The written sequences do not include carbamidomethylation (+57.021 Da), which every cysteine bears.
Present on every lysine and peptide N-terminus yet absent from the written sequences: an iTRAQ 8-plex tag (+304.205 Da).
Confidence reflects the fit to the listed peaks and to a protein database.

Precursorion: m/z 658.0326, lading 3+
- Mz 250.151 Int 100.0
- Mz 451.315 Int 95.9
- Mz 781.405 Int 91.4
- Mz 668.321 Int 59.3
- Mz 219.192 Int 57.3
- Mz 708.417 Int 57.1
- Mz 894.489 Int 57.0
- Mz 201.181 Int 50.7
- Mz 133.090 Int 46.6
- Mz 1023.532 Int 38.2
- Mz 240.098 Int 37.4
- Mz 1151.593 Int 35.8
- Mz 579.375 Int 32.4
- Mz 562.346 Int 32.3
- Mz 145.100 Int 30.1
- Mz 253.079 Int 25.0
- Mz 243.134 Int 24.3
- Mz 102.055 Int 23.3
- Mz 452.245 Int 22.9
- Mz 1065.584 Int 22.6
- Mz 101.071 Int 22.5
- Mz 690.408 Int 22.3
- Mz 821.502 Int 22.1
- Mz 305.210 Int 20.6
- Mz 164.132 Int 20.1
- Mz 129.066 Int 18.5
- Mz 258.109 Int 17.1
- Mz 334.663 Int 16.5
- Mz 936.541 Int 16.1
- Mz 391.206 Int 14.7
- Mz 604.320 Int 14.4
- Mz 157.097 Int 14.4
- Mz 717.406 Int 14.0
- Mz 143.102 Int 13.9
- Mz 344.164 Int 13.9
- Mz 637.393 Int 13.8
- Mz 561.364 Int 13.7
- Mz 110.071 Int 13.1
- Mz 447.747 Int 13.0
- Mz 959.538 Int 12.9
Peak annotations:
ion	m/z
y1 +K	451.32
y2 +Q	579.38
y3 +E	708.42
y4 +I	821.50
b1 +M(ox)	452.25
b3 +TD	668.32
b4 +L	781.41
b5 +L	894.49
b6 +E	1023.53
b7 +Q	1151.59
y2-H2O	561.36
y2-NH3	562.35
y3-H2O	690.41
b3-CH4SO	604.32
b4-CH4SO	717.41
b6-CH4SO	959.54
int. EQ-H2O	240.10
int. LE	243.13
int. EQ	258.11
immonium Q	101.07
immonium E	102.06
cleaved tag	305.21
Proposed sequence: M(ox)TDLLEQIEQK [99%]
Formula: C71[13C]14H146N20[15N]2O28S | Monoisotopic mass: 1971.0808 Da | Mass error: -2.4 ppm | Matched intensity: 61% | Backbone bonds with an ion: 9 of 10 | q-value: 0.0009 | Source protein: Receptor expression-enhancing protein (C7M84_004899, A0A3R7PTC9) | Position in protein: 22-32 | Neutral mass: 1971.076 Da

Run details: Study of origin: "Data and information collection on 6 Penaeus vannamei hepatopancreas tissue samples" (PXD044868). Sampled organism(s): Penaeus vannamei. Conditions of this sample: material: hepatopancreas; treatment: white spot syndrome virus infection; time: 12 h post infection. The enzyme used for digestion was trypsin. The measurements were made on Q Exactive HF.